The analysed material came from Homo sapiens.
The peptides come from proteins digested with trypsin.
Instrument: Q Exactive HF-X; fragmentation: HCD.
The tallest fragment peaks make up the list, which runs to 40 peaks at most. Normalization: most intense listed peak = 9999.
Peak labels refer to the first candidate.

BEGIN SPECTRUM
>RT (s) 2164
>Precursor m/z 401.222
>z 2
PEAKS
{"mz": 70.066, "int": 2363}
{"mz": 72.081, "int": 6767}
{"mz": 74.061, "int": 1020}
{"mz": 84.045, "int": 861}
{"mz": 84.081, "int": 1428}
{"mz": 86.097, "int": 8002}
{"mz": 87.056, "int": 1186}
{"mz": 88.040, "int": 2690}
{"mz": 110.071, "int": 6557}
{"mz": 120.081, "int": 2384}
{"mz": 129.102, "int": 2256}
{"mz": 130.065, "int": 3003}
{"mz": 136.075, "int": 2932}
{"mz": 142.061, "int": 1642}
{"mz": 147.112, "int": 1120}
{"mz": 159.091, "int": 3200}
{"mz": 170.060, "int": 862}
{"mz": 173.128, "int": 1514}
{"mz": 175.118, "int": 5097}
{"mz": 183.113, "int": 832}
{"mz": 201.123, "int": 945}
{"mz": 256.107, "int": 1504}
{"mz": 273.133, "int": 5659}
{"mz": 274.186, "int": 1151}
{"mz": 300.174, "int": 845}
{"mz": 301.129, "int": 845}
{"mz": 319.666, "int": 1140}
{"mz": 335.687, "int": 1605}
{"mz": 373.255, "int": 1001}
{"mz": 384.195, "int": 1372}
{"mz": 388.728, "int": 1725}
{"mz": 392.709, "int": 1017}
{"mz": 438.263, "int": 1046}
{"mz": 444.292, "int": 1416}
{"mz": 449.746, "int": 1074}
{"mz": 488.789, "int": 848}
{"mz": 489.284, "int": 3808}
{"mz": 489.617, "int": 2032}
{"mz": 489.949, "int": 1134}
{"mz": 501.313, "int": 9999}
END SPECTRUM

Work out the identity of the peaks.
175.118 y1 +R, 274.186 y2 +V, 373.255 y3 +V, 444.292 y4 +A, 501.313 y5 +G, 301.129 b2 +NW, 335.687 y6-NH3(2+), 87.056 a1, 273.133 a2, 392.709 p-NH3(2+), 72.081 immonium V, 159.091 immonium W

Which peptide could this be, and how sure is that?
- NWGAVVR: 99%

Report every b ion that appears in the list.
b2.

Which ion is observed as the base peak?
For m/z 501.313, the assignment is y5: the last 5 residues (GAVVR), charge 1+.